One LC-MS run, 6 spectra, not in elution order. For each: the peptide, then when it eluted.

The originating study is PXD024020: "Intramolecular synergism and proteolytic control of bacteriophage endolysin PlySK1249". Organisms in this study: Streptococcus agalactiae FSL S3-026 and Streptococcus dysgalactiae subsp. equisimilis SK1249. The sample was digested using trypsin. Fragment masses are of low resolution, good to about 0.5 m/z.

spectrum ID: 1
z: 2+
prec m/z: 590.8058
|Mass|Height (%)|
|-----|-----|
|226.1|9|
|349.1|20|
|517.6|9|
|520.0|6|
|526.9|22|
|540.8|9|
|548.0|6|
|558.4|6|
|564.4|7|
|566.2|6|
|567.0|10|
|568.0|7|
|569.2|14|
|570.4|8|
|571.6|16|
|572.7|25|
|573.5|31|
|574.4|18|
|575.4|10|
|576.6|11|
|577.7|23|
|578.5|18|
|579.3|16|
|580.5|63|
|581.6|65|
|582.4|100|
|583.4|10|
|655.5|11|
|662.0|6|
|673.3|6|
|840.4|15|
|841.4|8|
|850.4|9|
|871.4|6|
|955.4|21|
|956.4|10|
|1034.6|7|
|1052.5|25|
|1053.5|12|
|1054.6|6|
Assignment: KPDTAVQMYK (very high)
Peak assignments:
mz,ion
226.1,b2
526.9,y9^2
569.2,y4
581.6,parent-H2O^2
840.4,y7
841.4,y7 iso1
871.4,b8
955.4,y8
956.4,y8 iso1
1052.5,y9
1053.5,y9 iso1
Eluted at 32.8 min

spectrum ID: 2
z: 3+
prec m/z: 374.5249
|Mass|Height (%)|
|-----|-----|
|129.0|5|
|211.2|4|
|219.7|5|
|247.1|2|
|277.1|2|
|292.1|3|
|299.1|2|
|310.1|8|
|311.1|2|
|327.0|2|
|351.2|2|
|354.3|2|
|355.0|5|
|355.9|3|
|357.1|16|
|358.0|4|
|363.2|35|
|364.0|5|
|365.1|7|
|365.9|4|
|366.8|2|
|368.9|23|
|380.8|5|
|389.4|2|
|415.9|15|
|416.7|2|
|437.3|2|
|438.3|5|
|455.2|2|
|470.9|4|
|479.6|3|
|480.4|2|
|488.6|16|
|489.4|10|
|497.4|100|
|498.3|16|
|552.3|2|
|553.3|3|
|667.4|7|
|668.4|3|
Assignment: KYYNDKYK (very high)
Peak assignments:
mz,ion
310.1,y2
368.9,parent-H2O^3
415.9,y6^2
455.2,b3
497.4,y7^2
553.3,y4
667.4,y5
668.4,y5 iso1
Eluted at 25.3 min

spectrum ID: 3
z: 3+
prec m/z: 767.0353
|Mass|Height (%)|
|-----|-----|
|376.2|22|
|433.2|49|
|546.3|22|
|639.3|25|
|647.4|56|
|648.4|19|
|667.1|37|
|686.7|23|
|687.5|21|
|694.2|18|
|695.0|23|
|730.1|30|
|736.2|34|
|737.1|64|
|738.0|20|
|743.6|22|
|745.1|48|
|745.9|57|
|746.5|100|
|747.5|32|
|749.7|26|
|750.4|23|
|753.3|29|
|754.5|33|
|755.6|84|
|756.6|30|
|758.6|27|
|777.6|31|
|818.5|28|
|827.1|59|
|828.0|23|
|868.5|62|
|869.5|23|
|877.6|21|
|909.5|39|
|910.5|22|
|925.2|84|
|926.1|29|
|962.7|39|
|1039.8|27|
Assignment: VTYQFDSSYNGQYVTLGTAGK (very high)
Peak assignments:
mz,ion
376.2,y4
433.2,y5
546.3,y6
639.3,b5
647.4,y7
648.4,y7 iso1
686.7,y13^2
730.1,y14^2
746.5,y8
747.5,y8 iso1
754.5,b6
777.6,b13^2
827.1,b14^2
868.5,b15-H2O^2
877.6,b15^2
909.5,y9
910.5,y9 iso1
925.2,b16-H2O^2
962.7,b17^2
Eluted at 58.3 min

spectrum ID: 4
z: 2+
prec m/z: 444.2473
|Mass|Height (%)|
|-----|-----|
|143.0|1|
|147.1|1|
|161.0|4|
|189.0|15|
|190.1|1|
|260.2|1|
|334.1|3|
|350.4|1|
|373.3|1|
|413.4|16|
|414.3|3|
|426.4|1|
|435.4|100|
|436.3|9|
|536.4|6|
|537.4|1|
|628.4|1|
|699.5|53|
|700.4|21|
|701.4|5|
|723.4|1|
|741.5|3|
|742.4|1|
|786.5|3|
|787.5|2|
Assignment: TSYYIIK (very high)
Peak assignments:
mz,ion
147.1,y1
161.0,a2
189.0,b2
260.2,y2
334.1,b3-H2O
373.3,y3
435.4,parent-H2O^2
536.4,y4
537.4,y4 iso1
699.5,y5
700.4,y5 iso1
723.4,b6-H2O
741.5,b6
742.4,b6 iso1
786.5,y6
787.5,y6 iso1
Eluted at 45.6 min

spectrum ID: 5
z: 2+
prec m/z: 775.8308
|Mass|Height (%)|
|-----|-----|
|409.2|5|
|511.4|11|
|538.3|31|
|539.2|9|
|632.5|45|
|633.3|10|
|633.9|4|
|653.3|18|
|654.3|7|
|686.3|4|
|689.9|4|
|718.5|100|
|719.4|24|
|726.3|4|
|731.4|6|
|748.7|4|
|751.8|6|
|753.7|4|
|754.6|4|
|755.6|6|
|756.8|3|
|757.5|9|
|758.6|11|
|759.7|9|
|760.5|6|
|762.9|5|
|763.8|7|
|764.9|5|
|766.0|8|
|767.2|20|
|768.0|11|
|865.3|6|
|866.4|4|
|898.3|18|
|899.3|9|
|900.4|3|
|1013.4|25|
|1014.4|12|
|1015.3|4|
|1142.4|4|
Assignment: DGDLERPDDEAYR (high)
Peak assignments:
mz,ion
409.2,y3
511.4,y8^2
538.3,y4
539.2,y4 iso1
632.5,y10^2
653.3,y5
654.3,y5 iso1
686.3,b6
689.9,y11^2
718.5,y12^2
865.3,y7
898.3,b8
899.3,b8 iso1
1013.4,b9
1014.4,b9 iso1
1142.4,b10
Eluted at 35.6 min

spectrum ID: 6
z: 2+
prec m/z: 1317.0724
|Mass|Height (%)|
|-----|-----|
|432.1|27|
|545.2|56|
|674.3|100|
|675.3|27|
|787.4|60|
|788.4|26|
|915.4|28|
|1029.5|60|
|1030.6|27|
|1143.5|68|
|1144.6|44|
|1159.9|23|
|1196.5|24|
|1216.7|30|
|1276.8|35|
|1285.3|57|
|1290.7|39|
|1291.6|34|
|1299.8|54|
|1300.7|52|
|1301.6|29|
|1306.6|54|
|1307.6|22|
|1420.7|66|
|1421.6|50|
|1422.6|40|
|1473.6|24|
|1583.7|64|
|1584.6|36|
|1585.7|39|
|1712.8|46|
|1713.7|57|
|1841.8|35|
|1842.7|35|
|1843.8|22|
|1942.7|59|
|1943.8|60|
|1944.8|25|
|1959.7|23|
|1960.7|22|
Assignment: SNNM(+15.99)DLTEEYNYNNQIELQER (very high)
Peak assignments:
mz,ion
432.1,y3
545.2,y4
674.3,y5 or b6-NH3
787.4,y6
788.4,y6 iso1
915.4,y7
1029.5,y8
1030.6,y8 iso1
1143.5,y9
1144.6,y9 iso1
1159.9,y18^2
1196.5,b10-NH3
1216.7,y19^2
1306.6,y10
1307.6,y10 iso1
1420.7,y11
1421.6,y11 iso1
1473.6,b12-NH3
1583.7,y12
1584.6,y12 iso1
1712.8,y13
1713.7,y13 iso1
1841.8,y14
1842.7,y14 iso1
1942.7,y15
1943.8,y15 iso1
1959.7,b16
1960.7,b16 iso1
Eluted at 52.0 min